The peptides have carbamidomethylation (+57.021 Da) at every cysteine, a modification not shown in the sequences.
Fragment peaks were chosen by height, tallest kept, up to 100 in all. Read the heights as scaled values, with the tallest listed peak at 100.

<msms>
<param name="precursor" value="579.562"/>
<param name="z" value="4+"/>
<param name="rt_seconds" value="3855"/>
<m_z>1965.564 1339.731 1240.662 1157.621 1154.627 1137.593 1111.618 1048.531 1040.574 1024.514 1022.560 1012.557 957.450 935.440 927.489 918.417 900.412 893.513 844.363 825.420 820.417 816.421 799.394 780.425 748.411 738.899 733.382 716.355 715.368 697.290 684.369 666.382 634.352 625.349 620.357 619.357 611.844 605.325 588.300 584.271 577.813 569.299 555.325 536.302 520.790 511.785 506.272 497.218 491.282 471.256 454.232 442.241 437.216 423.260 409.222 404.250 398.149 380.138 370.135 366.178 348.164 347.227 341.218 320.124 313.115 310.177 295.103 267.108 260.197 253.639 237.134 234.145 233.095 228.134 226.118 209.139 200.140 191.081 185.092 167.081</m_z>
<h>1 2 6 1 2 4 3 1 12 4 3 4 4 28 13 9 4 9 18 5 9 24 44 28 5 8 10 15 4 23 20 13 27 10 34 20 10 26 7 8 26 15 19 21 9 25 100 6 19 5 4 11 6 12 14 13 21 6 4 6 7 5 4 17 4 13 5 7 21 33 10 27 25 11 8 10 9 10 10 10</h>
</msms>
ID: VRGELEDKINLLN(+0.98)SQNSGISK, probability 99%
Monoisotopic mass: 2314.2129 Da
Matched intensity: 42%
Cleavages seen: 16 of 20
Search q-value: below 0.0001
From protein: Leucine-rich repeat-containing protein DDB_G0290503 isoform X1 (LOC106569441, A0ABM3CUI0)
Protein's organism: Salmo salar
Neutral mass: 2314.219 Da
Fragment assignments: int IN-CO at 200.14; int IN at 228.13; y2 at 234.15; int INL at 341.22; y3 at 347.23; y4 at 404.25; b4 at 442.24; int DKIN at 471.26; y5 at 491.28; b9-H2O++ at 511.79; b9++ at 520.79; b5 at 555.33; b10-NH3++ at 569.30; b10++ at 577.81; y6-NH3 at 588.30; y6 at 605.33; b11-H2O++ at 625.35; b11++ at 634.35; b6 at 684.37; y7-H2O at 715.37; y7-NH3 at 716.36; y7 at 733.38; b13++ at 748.41; b7 at 799.39; y8 at 820.42; y9-NH3 at 918.42; b8 at 927.49; y9 at 935.44; b9-H2O at 1022.56; b9 at 1040.57; y10 at 1048.53; b10-NH3 at 1137.59; b10 at 1154.63

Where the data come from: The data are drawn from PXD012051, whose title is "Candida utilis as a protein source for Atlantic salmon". The sample under study is from Salmo salar. Sample conditions: material: blood plasma. The sample was digested using trypsin. Data were collected on Q Exactive.